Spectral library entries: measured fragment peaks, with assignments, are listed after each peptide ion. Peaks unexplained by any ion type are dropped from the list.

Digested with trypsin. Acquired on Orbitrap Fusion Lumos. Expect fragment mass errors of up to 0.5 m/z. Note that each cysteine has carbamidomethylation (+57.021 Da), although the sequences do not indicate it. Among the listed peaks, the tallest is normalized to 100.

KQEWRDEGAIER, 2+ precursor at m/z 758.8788
(175.14, 15) y1+|(386.25, 4) b3+|(545.29, 16) y5+|
(566.47, 38) y9++|(631.08, 9) y10++|(674.43, 27) y6+|
(686.02, 9) y11-H2O++|(750.32, 100) prec-H2O++|(789.41, 11) y7+|
(843.45, 29) b6+|(972.50, 16) b7+|(1083.59, 5) b9-NH3+|
(1100.55, 7) b9+|(1114.62, 4) y9-NH3+|(1131.57, 6) y9+|
(1185.74, 7) a10+|(1213.62, 10) b10+|(1243.63, 11) y10-NH3+|
(1314.75, 7) a11+|(1325.68, 5) b11-NH3+|(1342.71, 47) b11+|
(1371.64, 8) y11-NH3+
Reliability: 99%

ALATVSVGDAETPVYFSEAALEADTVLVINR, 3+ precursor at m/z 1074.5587
(402.26, 27) y3+|(438.26, 20) b5-H2O+|(501.33, 26) y4+|
(614.44, 33) y5+|(642.44, 18) b7+|(713.42, 18) y6+|
(737.85, 16) b15++|(814.59, 39) y7+|(929.56, 57) y8+|
(982.58, 16) y9-H2O+|(1000.60, 92) y9+|(1047.23, 52) b21++|
(1097.58, 32) b12-H2O+|(1115.57, 30) b12+|(1129.66, 100) y10+|
(1195.69, 17) b24-H2O++ or y22-H2O++|(1204.53, 38) b24++ or y22++|(1242.75, 77) y11+|
(1293.72, 21) b14-H2O+|(1311.77, 28) b14+|(1313.79, 66) y12+|
(1384.86, 33) y13+|(1474.78, 23) b15+|(1600.85, 18) y15+|
(1747.96, 20) y16+
Reliability: 99%

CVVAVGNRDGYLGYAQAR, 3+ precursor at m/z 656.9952
(232.35, 12) a2+|(260.20, 8) b2+|(359.32, 4) b3+|
(430.31, 2) b4+|(445.35, 1) y4+|(651.18, 2) prec-H2O+++|
(665.45, 6) y6+|(721.20, 23) y13++|(770.51, 11) y14++|
(778.54, 3) y7+|(797.21, 2) y15-H2O++|(806.23, 53) y15++|
(846.76, 4) y16-H2O++|(855.76, 100) y16++|(905.18, 6) y17++|
(998.56, 3) y9+|(1028.56, 1) b10+|(1113.59, 1) y10+
Reliability: 99%

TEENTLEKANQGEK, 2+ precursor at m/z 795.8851
(202.97, 18) a2+|(231.18, 23) b2+|(333.27, 21) y3+|
(360.20, 13) b3+|(559.40, 38) y10++|(575.21, 38) b5+ or y5+|
(616.37, 42) y11++|(628.48, 14) y6-H2O+|(646.29, 63) y6+|
(671.92, 24) y12-H2O++|(681.04, 76) y12++|(736.51, 32) y13-H2O++|
(774.35, 83) y7+|(787.12, 88) prec-H2O++|(800.40, 16) b7-NH3+|
(885.54, 20) y8-H2O+|(903.54, 100) y8+|(1016.58, 81) y9+|
(1117.65, 49) y10+|(1130.46, 13) b10+|(1214.62, 15) y11-NH3+|
(1231.74, 42) y11+|(1343.79, 13) y12-NH3+|(1360.74, 41) y12+|
(1444.68, 13) b13+
Reliability: 99%